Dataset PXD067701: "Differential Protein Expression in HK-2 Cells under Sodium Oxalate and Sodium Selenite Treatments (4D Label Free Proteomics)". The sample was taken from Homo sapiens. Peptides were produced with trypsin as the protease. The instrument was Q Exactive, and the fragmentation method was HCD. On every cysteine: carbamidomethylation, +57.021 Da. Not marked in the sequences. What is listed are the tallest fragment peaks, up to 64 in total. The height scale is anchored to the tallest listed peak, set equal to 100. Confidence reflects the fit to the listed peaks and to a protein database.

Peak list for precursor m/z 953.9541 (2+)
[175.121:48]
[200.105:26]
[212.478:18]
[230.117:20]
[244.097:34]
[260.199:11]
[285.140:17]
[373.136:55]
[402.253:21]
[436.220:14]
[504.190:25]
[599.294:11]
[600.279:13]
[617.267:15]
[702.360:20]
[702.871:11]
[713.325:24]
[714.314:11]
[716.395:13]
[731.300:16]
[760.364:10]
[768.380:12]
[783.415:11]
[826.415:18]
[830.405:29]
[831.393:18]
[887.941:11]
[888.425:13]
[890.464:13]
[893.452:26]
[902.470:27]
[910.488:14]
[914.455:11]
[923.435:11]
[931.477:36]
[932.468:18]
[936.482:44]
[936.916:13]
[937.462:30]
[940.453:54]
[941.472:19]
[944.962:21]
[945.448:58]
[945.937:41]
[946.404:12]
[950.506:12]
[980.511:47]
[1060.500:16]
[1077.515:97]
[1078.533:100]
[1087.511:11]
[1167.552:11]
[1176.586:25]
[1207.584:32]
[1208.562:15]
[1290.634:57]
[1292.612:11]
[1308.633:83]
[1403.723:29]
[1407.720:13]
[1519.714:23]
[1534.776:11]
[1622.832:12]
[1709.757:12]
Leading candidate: DQEMLNVHNLNYSSSR
Match confidence: confident, 99%
PTMs: none
Elemental formula: C78H123N25O29S
Calculated mass: 1905.8639 Da
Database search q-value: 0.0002
Taxon: Homo sapiens
Stretches of unproven order: D1-Q2
Peak labels:
[175.121:48] [y1]
[200.105:26] [?]
[212.478:18] [?]
[230.117:20] [?]
[244.097:34] [b2]
[260.199:11] [?]
[285.140:17] [?]
[373.136:55] [b3]
[402.253:21] [?]
[436.220:14] [y4]
[504.190:25] [b4]
[599.294:11] [y5]
[600.279:13] [?]
[617.267:15] [b5]
[702.360:20] [y12²⁺]
[702.871:11] [?]
[713.325:24] [y6]
[714.314:11] [?]
[716.395:13] [?]
[731.300:16] [b6]
[760.364:10] [?]
[768.380:12] [?]
[783.415:11] [?]
[826.415:18] [y7]
[830.405:29] [?]
[831.393:18] [?]
[887.941:11] [?]
[888.425:13] [?]
[890.464:13] [?]
[893.452:26] [?]
[902.470:27] [?]
[910.488:14] [?]
[914.455:11] [?]
[923.435:11] [y8-NH3]
[931.477:36] [?]
[932.468:18] [?]
[936.482:44] [?]
[936.916:13] [?]
[937.462:30] [?]
[940.453:54] [y8]
[941.472:19] [?]
[944.962:21] [?]
[945.448:58] [p-NH3²⁺]
[945.937:41] [?]
[946.404:12] [?]
[950.506:12] [?]
[980.511:47] [?]
[1060.500:16] [y9-NH3]
[1077.515:97] [y9]
[1078.533:100] [?]
[1087.511:11] [?]
[1167.552:11] [?]
[1176.586:25] [y10]
[1207.584:32] [?]
[1208.562:15] [?]
[1290.634:57] [y11]
[1292.612:11] [?]
[1308.633:83] [b11]
[1403.723:29] [y12]
[1407.720:13] [?]
[1519.714:23] [?]
[1534.776:11] [y13]
[1622.832:12] [?]
[1709.757:12] [?]